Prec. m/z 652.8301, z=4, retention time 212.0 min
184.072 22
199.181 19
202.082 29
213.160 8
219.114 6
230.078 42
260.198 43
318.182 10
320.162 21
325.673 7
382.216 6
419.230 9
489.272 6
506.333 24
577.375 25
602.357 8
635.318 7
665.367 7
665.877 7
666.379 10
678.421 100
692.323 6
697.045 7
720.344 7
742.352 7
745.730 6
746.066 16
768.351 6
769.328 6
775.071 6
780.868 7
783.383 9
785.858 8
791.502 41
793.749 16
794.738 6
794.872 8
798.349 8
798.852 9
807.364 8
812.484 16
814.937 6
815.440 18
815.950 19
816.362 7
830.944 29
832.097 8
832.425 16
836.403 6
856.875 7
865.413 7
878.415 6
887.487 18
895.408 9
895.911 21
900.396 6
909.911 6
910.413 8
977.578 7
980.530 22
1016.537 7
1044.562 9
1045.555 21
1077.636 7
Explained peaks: 260.198 y2, 506.333 y4, 577.375 y5, 678.421 y6, 791.502 y7, 977.578 y8, 830.944 y14^2, 887.487 y15^2, 980.530 y16^2, 1044.562 y18^2, 745.730 y19^3, 793.749 y21^3, 832.097 y22^3, 230.078 b2, 816.362 b15^2, 807.364 b15-H2O^2, 900.396 b16-H2O^2, 202.082 a2, 213.160 int. VL, 219.114 int. AF, 318.182 int. AFV, 320.162 int. TAF, 419.230 int. TAFV, 746.066 y19^3 13C, 832.425 y22^3 13C
First choice: NDGSFGAWLHRDSSTWLTAFVLK (almost certain, 99%)
PTMs: none
Error: +1.6 ppm
Intensity explained: 59%
Bonds covered: 13 of 22
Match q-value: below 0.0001
From protein: Complement C4-B (C4b, P01029)
Protein's organism: Mus musculus
Observed mass: 2607.291 Da
Stretches of unproven order: G3-S4, G6-A7, H10-T15, F20-V21, L22-K23

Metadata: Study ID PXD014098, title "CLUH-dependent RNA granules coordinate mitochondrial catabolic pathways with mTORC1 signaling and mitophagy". The sample comes from Mus musculus. Conditions of this sample: material: primary hepatocytes; genotype: liver-specific Cluh knockout. Digestion was done with trypsin. Instrument used: Q Exactive. Fragmentation used: HCD.